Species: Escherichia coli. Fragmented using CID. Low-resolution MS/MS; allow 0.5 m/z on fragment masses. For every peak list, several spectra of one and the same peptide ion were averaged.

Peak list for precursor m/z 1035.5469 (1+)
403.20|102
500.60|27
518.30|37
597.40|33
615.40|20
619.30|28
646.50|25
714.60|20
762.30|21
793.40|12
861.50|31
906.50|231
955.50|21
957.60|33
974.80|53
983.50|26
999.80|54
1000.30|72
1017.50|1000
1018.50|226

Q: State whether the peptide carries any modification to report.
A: Negative.

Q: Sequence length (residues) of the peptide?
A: Residue count: 8.

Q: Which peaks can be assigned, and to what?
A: y3 +EVR (403.20); y6 +FKD (793.40); y7 +L (906.50); b5-H2O (615.40); precursor-H2O (1017.50)

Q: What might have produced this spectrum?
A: ELFKDEVR (prob. 99%)

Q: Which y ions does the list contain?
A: y3, y6 and y7.